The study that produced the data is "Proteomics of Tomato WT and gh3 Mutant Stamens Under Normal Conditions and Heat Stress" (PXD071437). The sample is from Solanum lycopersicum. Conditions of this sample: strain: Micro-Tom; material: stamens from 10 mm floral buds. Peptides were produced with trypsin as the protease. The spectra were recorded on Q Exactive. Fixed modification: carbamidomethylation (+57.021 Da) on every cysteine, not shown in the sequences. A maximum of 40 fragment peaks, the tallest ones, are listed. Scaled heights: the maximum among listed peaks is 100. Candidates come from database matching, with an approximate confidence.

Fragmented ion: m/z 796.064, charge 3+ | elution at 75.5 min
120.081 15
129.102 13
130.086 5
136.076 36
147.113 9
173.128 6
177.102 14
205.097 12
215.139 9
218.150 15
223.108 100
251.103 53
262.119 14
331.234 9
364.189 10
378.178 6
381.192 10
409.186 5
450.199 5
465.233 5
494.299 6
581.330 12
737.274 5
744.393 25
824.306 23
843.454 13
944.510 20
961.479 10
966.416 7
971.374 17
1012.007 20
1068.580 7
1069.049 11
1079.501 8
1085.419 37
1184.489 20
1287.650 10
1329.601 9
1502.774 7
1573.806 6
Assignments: 129.102 y1-H2O, 130.086 y1-NH3, 136.076 immonium Y, 147.113 y1, 215.139 internal IT, 218.150 y2, 223.108 a2, 251.103 b2, 331.234 y3, 364.189 b3, 450.199 internal TGYQ, 465.233 b4, 494.299 y4, 581.330 y5, 744.393 y6, 843.454 y7, 944.510 y8, 961.479 y17++, 1012.007 y18++, 1287.650 y11, 1329.601 b12, 1502.774 y13, 1573.806 y14
Best hit: SYITGYQASKDDITVYSYLAK
Probability: 99%
Elemental formula: C109H164N24O36
Calculated monoisotopic mass: 2385.1740 Da
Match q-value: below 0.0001
Protein match: Ripening regulated protein DDTFR10 (DDTFR10, A0A3Q7I245)
Taxon: Solanum lycopersicum
Neutral mass: 2385.170 Da
Stretches of unproven order: S1-Y2, G5-Q7, S9-K10
Likely also present: GFGFVNFSDEDCAK (2+, m/z 796.84): 205.097 b2, 262.119 b3, 378.178 y3, 409.186 b4, 737.274 y6, 824.306 y7, 971.374 y8, 1085.419 y9, 1184.489 y10